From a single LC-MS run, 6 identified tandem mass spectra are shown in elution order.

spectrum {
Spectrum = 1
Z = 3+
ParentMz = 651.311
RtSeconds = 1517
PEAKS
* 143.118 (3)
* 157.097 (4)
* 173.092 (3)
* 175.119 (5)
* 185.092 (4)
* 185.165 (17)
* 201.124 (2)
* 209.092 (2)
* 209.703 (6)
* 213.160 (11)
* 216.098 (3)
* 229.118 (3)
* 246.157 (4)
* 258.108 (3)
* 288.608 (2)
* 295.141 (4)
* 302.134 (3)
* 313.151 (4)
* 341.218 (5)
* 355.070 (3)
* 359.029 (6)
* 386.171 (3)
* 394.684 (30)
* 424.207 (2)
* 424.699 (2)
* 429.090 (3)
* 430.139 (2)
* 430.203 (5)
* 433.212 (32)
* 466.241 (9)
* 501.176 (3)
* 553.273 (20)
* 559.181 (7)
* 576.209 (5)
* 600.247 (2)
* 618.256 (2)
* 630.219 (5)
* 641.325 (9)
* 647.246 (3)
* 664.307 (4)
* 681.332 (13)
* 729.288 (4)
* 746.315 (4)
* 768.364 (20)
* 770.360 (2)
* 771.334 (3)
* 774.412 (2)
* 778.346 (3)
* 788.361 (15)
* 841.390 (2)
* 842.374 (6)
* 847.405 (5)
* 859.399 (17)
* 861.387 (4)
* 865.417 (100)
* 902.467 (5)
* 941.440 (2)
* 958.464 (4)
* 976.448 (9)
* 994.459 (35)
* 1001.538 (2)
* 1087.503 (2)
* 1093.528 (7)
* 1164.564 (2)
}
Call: IVQEGNM(+15.99)AVEPSQSGYAR (confidence 99%)
Chemical formula: C81H130N24O30S | Bond coverage: 13 of 17 | Residues whose order the peaks leave open: I1-V2, E4-N6, G15-Y16
Matched peaks:
- 175.119: y1
- 246.157: y2
- 466.241: y4
- 553.273: y5
- 681.332: y6
- 768.364: y7
- 865.417: y8
- 433.212: y8^2
- 994.459: y9
- 1093.528: y10
- 1164.564: y11
- 213.160: b2
- 341.218: b3
- 641.325: b6
- 788.361: b7
- 859.399: b8
- 958.464: b9
- 1087.503: b10
- 664.307: y6-17
- 847.405: y8-18
- 424.207: y8-18^2
- 424.699: y8-17^2
- 976.448: y9-18
- 861.387: y16-18^2
- 771.334: b7-17
- 841.390: b8-18
- 842.374: b8-17
- 941.440: b9-17
- 185.165: a2
- 157.097: int(PS-28)
- 185.092: int(PS)
- 201.124: int(VE-28)
- 216.098: int(SQ)
- 229.118: int(VE)
- 258.108: int(QE)
- 295.141: int(PSQ-18)
- 313.151: int(PSQ)
Looks chimeric with: TAEVGATVAAAGER (2+, m/z 651.84): b2 173.092, b3 302.134, y8 774.412, y10 902.467, y11 1001.538

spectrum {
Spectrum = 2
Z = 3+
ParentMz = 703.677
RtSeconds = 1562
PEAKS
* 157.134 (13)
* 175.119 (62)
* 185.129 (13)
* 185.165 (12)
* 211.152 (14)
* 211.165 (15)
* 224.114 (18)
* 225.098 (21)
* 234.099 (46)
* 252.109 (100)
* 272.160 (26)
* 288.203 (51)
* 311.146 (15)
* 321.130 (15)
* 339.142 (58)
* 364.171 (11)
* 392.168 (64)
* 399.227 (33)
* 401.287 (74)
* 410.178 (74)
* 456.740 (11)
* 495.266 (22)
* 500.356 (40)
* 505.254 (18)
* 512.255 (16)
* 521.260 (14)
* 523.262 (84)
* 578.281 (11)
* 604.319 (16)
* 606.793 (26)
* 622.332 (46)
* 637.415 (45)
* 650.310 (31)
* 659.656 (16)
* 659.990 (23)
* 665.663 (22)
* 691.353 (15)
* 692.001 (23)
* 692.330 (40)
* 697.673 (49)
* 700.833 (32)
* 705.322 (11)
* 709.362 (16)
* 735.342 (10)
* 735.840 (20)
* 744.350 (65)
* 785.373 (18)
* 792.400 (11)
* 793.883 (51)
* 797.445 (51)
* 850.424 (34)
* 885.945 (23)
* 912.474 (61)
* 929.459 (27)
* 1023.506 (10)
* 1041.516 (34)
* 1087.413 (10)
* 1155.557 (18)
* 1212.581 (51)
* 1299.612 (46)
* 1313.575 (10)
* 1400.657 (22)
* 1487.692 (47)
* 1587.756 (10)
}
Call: GGHSAIVSTSGNEDC(+57.02)HVILR (confidence 99%)
Chemical formula: C86H141N29O31S | Bond coverage: 18 of 19 | Residues whose order the peaks leave open: none
Matched peaks:
- 175.119: y1
- 288.203: y2
- 401.287: y3
- 500.356: y4
- 637.415: y5
- 797.445: y6
- 399.227: y6^2
- 912.474: y7
- 456.740: y7^2
- 1041.516: y8
- 521.260: y8^2
- 1155.557: y9
- 578.281: y9^2
- 1212.581: y10
- 606.793: y10^2
- 1299.612: y11
- 650.310: y11^2
- 1400.657: y12
- 700.833: y12^2
- 1487.692: y13
- 744.350: y13^2
- 793.883: y14^2
- 850.424: y15^2
- 885.945: y16^2
- 929.459: y17^2
- 665.663: y18^3
- 252.109: b3
- 339.142: b4
- 410.178: b5
- 523.262: b6
- 622.332: b7
- 709.362: b8
- 1023.506: y8-18
- 512.255: y8-18^2
- 735.342: y13-18^2
- 735.840: y13-17^2
- 785.373: y14-17^2
- 234.099: b3-18
- 321.130: b4-18
- 392.168: b5-18
- 505.254: b6-18
- 604.319: b7-18
- 691.353: b8-18
- 792.400: b9-18
- 224.114: a3
- 311.146: a4
- 495.266: a6
- 697.673: parent-18^3
- 157.134: int(AI-28)
- 185.129: int(AI)
- 225.098: int(HS)
- 272.160: int(SAI)

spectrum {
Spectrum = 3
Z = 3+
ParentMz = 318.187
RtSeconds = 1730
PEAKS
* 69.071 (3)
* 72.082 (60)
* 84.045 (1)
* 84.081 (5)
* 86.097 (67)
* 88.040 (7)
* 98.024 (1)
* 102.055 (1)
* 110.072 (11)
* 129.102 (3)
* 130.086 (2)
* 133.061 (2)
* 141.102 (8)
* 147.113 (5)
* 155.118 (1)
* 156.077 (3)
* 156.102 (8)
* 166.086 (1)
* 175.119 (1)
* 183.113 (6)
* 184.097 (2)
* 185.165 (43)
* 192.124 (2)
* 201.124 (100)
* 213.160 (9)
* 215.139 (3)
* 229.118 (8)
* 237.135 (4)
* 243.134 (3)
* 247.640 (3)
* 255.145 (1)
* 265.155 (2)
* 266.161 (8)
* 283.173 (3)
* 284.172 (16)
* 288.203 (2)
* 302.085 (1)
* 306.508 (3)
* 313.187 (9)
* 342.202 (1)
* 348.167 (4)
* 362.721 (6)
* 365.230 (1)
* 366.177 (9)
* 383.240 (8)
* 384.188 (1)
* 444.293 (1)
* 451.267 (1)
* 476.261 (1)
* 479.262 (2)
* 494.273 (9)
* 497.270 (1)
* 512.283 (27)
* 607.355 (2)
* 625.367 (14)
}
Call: DIVIEVHK (confidence 99%)
Chemical formula: C43H73N11O13 | Bond coverage: 6 of 7 | Residues whose order the peaks leave open: D1-I2
Matched peaks:
- 147.113: y1
- 284.172: y2
- 383.240: y3
- 192.124: y3^2
- 512.283: y4
- 625.367: y5
- 313.187: y5^2
- 362.721: y6^2
- 229.118: b2
- 129.102: y1-18
- 130.086: y1-17
- 266.161: y2-18
- 365.230: y3-18
- 494.273: y4-18
- 247.640: y4-18^2
- 607.355: y5-18
- 88.040: a1
- 201.124: a2
- 185.165: int(IV-28)
- 213.160: int(IV)
- 215.139: int(IE-28)
- 237.135: int(VH)
- 243.134: int(IE)
- 342.202: int(VIE)
- 348.167: int(EVH-18)
- 366.177: int(EVH)
- 479.262: int(IEVH)
- 72.082: imm V
- 84.045: imm E-18
- 84.081: imm K-17
- 86.097: imm L/I
- 102.055: imm E
- 110.072: imm H

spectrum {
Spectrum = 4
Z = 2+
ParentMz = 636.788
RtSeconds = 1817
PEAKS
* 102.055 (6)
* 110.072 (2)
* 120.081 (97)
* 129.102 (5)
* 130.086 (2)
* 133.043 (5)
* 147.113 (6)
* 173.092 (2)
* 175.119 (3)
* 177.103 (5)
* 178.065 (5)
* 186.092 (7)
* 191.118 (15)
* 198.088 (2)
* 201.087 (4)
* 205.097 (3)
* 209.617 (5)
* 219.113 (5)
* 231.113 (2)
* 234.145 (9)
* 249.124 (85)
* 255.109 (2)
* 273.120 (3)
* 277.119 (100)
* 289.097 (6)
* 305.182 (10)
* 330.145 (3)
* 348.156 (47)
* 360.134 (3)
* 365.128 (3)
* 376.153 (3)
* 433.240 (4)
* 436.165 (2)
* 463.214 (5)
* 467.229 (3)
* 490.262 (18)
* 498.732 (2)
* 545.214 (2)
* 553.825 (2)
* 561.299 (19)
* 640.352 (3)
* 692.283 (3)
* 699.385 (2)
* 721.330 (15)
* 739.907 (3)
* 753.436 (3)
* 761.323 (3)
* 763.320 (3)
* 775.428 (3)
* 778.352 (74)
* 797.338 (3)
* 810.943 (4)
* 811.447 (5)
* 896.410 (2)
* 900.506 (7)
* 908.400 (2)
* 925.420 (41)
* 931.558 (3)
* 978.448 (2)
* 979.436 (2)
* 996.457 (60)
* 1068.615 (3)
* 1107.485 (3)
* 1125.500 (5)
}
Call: FEAFGC(+57.02)AGQASK (confidence 99%)
Chemical formula: C55H81N15O18S | Bond coverage: 11 of 11 | Residues whose order the peaks leave open: none
Matched peaks:
- 147.113: y1
- 234.145: y2
- 305.182: y3
- 433.240: y4
- 490.262: y5
- 561.299: y6
- 721.330: y7
- 778.352: y8
- 925.420: y9
- 463.214: y9^2
- 996.457: y10
- 498.732: y10^2
- 1125.500: y11
- 277.119: b2
- 348.156: b3
- 129.102: y1-18
- 130.086: y1-17
- 761.323: y8-17
- 908.400: y9-17
- 978.448: y10-18
- 979.436: y10-17
- 1107.485: y11-18
- 330.145: b3-18
- 249.124: a2
- 173.092: int(EA-28)
- 177.103: int(FG-28)
- 191.118: int(AF-28)
- 201.087: int(EA)
- 205.097: int(FG)
- 219.113: int(AF)
- 289.097: int(GC(+57.02)A)
- 365.128: int(FGC(+57.02))
- 436.165: int(AFGC(+57.02))
- 102.055: imm E
- 120.081: imm F
- 133.043: imm C(cam)

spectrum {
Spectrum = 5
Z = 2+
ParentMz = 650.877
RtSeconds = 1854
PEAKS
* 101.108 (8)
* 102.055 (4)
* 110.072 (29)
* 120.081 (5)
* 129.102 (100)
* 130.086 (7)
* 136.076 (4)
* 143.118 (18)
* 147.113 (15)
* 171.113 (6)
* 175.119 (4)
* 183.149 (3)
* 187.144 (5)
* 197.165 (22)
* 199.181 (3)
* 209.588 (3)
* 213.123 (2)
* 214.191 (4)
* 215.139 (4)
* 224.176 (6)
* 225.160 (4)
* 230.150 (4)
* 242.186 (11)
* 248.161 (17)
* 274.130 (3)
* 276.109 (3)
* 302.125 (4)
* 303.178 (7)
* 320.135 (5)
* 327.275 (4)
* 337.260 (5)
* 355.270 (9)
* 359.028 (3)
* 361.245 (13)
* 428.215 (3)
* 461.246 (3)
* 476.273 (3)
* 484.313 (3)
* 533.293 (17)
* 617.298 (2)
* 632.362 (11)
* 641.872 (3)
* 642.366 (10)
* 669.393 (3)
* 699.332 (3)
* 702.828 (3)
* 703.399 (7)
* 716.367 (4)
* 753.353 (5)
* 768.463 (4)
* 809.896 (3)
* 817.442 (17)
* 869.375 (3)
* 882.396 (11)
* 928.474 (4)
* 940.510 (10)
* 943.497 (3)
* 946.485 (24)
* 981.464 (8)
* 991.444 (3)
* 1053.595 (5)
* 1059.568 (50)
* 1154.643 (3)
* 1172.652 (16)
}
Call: KIIENAVGDLTK (confidence 99%)
Chemical formula: C57H101N15O19 | Bond coverage: 11 of 11 | Residues whose order the peaks leave open: none
Matched peaks:
- 147.113: y1
- 248.161: y2
- 361.245: y3
- 476.273: y4
- 533.293: y5
- 632.362: y6
- 703.399: y7
- 817.442: y8
- 946.485: y9
- 1059.568: y10
- 1172.652: y11
- 242.186: b2
- 355.270: b3
- 484.313: b4
- 669.393: b6
- 768.463: b7
- 940.510: b9
- 1053.595: b10
- 1154.643: b11
- 129.102: y1-18
- 130.086: y1-17
- 230.150: y2-18
- 928.474: y9-18
- 224.176: b2-18
- 225.160: b2-17
- 337.260: b3-18
- 101.108: a1
- 214.191: a2
- 327.275: a3
- 641.872: parent-18^2
- 642.366: parent-17^2
- 143.118: int(AV-28)
- 171.113: int(AV)
- 187.144: int(LT-28)
- 215.139: int(LT)
- 428.215: int(IENA)
- 102.055: imm E

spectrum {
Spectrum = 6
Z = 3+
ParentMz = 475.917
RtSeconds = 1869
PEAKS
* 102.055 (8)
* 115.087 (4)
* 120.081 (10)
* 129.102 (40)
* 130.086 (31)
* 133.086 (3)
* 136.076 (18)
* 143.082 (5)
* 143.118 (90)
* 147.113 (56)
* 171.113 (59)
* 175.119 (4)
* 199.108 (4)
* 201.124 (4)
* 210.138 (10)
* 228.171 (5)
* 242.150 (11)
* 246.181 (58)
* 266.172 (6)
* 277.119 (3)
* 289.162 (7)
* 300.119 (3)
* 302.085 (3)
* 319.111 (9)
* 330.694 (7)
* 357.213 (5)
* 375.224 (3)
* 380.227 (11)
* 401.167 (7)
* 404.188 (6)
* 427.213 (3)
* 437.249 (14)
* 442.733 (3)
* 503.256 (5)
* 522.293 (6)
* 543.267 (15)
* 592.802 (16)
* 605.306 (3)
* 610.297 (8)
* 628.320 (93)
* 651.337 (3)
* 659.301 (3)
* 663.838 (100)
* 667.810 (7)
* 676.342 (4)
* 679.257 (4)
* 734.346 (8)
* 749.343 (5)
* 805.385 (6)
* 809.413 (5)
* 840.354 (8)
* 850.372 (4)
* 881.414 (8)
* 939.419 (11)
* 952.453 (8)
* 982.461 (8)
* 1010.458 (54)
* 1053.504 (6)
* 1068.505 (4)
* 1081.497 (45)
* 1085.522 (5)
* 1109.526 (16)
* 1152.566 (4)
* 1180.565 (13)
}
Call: VAAVYRDEFEVK (confidence 99%)
Chemical formula: C65H100N16O20 | Bond coverage: 10 of 11 | Residues whose order the peaks leave open: Y5-R6
Matched peaks:
- 147.113: y1
- 246.181: y2
- 375.224: y3
- 522.293: y4
- 651.337: y5
- 1085.522: y8
- 543.267: y8^2
- 592.802: y9^2
- 628.320: y10^2
- 663.838: y11^2
- 171.113: b2
- 242.150: b3
- 330.694: b6^2
- 1180.565: b10
- 129.102: y1-18
- 130.086: y1-17
- 228.171: y2-18
- 357.213: y3-18
- 749.343: y6-17
- 1068.505: y8-17
- 143.118: a2
- 1152.566: a10
- 115.087: int(AA-28)
- 143.082: int(AA)
- 277.119: int(EF)
- 102.055: imm E
- 120.081: imm F
- 136.076: imm Y

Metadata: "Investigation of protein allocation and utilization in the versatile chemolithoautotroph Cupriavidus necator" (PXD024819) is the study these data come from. Material from Cupriavidus necator H16 was analysed. Conditions of this sample: strain: H16 (DSM 428); genome: GCA_000009285.2; material: whole cells; setting: chemostat steady state; medium: minimal medium, ammonium limitation (fructose carbon source); dilution rate: 0.25 per hour. Digestion enzyme: trypsin. These are HCD spectra acquired on Q Exactive HF.